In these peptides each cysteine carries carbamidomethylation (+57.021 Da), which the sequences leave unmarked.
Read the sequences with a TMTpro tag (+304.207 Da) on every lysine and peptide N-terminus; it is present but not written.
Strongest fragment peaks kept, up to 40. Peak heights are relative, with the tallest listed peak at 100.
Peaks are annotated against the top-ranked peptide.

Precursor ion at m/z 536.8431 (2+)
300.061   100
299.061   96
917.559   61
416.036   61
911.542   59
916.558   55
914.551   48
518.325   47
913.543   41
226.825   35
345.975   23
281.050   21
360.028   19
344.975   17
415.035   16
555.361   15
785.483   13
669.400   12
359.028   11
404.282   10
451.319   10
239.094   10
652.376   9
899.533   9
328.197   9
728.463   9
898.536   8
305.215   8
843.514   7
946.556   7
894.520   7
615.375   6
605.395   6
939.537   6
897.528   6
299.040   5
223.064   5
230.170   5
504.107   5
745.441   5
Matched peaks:
y5 555.361
y6 +N 669.400
b1 +V 404.282
b2 +N 518.325
b3 +P 615.375
b4 +I 728.463
b5 +G 785.483
y3-17 328.197
y6-17 652.376
whole tag 305.215
Peptide candidates:
- VNPIGLR: strong
Formula: C42[13C]7H86N12[15N]2O12; Theoretical neutral mass: 1071.6725 Da; Precursor error: -0.8 ppm; Bonds covered: 5 of 6; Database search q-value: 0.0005; Taxon: Bdellovibrio bacteriovorus; Observed mass: 1071.672 Da; Residues the ladder does not order: L6-R7

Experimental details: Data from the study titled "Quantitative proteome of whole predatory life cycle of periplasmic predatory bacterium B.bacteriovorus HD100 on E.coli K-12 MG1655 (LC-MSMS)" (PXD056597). Source species: Bdellovibrio bacteriovorus HD100. Recorded for this sample: strain: HD100 and K-12 MG1655; material: cell pellet; genotype: wild type; medium: Ca/HEPES buffer. Proteins were proteolysed with trypsin. The experiment used Orbitrap Fusion Lumos as its mass spectrometer.